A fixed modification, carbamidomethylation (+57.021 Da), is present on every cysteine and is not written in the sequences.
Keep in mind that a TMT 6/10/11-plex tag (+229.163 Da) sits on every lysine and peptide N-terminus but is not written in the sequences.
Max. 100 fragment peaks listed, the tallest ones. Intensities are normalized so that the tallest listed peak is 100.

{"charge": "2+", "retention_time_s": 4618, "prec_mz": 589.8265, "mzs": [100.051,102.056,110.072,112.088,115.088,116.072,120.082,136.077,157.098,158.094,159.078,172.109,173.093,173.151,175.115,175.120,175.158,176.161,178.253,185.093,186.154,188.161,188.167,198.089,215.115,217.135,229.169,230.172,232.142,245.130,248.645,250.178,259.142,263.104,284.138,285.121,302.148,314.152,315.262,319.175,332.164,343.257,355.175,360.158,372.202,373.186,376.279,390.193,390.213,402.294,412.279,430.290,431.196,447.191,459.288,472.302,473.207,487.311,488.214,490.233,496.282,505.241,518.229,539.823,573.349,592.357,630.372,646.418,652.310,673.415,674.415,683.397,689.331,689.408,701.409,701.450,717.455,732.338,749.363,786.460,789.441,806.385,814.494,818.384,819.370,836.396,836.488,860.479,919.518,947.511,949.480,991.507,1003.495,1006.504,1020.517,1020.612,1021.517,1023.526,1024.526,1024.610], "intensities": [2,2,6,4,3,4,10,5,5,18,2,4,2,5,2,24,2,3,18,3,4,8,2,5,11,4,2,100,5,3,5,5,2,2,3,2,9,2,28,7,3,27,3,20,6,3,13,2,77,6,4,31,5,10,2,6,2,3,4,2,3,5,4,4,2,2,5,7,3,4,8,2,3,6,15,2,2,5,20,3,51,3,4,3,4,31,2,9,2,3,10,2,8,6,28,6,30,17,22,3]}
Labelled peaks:
  175.120 y1
  232.142 y2
  319.175 y3
  390.213 y4
  505.241 y5
  652.310 y6
  749.363 y7
  836.396 y8
  343.257 b1
  430.290 b2
  674.415 b4
  789.441 b5
  860.479 b6
  947.511 b7
  158.094 y1-NH3
  215.115 y2-NH3
  302.148 y3-NH3
  372.202 y4-H2O
  373.186 y4-NH3
  488.214 y5-NH3
  732.338 y7-NH3
  818.384 y8-H2O
  819.370 y8-NH3
  412.279 b2-H2O
  315.262 a1
  402.294 a2
  646.418 a4
  919.518 a7
  157.098 internal SP-CO
  159.078 internal AS
  185.093 internal SP
  217.135 internal PF-CO
  245.130 internal PF
  263.104 internal FD
  314.152 internal SPF-H2O
  332.164 internal SPF
  360.158 internal PFD
  431.196 internal PFDA
  447.191 internal SPFD
  518.229 internal PFDAS
  112.088 immonium R-NH3
  120.082 immonium F
  230.172 tag ion
ID: ISPFDASGR [99%]
Monoisotopic mass: 1177.6294 Da
Precursor error: +7.6 ppm
Bond coverage: 8 of 8
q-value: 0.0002
From protein: Peptide chain release factor 2 (prfB, B8FYY9)
Position in protein: 202-210
Measured neutral mass: 1177.638 Da

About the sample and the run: The sample material stems from Desulfitobacterium hafniense DCB-2. enzyme=trypsin. Acquired on Orbitrap Fusion Lumos with HCD.